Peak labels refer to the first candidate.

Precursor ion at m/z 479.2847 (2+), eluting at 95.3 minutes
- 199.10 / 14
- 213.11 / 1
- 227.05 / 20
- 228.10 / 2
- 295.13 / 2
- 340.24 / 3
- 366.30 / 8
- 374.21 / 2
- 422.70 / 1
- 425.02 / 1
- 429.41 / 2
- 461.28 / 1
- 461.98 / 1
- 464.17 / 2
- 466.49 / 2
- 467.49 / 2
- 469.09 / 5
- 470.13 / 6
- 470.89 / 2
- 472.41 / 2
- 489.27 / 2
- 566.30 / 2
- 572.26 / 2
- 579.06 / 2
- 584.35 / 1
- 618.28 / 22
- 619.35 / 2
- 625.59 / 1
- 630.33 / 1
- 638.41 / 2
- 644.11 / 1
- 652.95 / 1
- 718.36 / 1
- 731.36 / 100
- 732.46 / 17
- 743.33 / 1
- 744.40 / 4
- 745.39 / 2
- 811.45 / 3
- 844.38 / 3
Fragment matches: 374.21 = y3 +QVK | 489.27 = y4 +D | 618.28 = y5 +E | 731.36 = y6 +I | 366.30 = y6^2+ | 844.38 = y7 +L | 227.05 = b2 +LL | 340.24 = b3 +I | 811.45 = b7 | 199.10 = a2 | 619.35 = y5 isotope | 732.46 = y6 isotope
Interpretation: LLIEDQVK, confident
PTMs: none; Formula: C43H76N10O14; Precursor error: +0.6 ppm; Share of listed intensity explained: 79%; Cleavages seen: 6 of 7; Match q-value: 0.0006; Measured neutral mass: 956.555 Da; Order not fixed by the main ion series: Q6-V7

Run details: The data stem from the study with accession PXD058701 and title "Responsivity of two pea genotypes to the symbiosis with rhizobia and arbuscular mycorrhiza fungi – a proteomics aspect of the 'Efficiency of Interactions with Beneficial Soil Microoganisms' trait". The sample is from Lathyrus oleraceus. The sample: strain: k-3358 (low responsive); material: root; treatment: Rhizobium leguminosarum bv. viciae RCAM 1026 + arbuscular mycorrhizal fungi; time: 4 weeks growth; medium: non-sterile soil. Proteins were proteolysed with trypsin. The mass spectrometer used was LTQ Orbitrap, with CID as the fragmentation method. Low-resolution MS/MS; allow 0.5 m/z on fragment masses.